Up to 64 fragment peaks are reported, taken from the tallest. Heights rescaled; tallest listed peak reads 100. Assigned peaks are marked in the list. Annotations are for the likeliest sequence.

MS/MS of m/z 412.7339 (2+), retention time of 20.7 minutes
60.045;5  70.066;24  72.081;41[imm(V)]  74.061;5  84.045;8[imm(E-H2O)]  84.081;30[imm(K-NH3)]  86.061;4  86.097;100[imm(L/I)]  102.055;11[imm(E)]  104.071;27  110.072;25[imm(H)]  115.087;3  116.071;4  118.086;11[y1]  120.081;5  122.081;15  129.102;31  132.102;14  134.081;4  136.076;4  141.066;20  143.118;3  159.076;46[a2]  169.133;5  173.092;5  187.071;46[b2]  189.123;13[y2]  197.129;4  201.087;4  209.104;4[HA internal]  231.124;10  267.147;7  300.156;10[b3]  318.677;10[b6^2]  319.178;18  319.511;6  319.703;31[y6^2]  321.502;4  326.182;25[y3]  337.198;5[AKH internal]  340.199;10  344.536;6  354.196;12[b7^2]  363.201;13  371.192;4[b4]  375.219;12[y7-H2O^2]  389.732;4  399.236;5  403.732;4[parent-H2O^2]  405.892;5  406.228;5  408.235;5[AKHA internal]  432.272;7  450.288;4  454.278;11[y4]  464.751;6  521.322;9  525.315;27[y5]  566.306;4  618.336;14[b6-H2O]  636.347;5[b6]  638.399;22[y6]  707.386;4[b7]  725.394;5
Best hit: GELAKHAV (very strong)
Chemical formula: C36H61N11O11
Calculated monoisotopic mass: 823.4552 Da
Precursor mass error: -2.4 ppm
Backbone bonds with an ion: 6 of 7
Precursor neutral mass: 823.453 Da
Residues whose order the peaks leave open: G1-E2

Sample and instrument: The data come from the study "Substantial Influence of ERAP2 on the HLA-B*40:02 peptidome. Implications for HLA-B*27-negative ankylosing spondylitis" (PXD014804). The biological material was derived from Homo sapiens. Experimental condition: strain: HMy2.C1R transfected with HLA-B*40:02; material: B lymphoblastoid cells; extract: HLA class I-bound peptides (W6/32 immunoaffinity, acid elution). The peptides were measured without protease digestion. The instrument was Q Exactive, and the fragmentation method was HCD.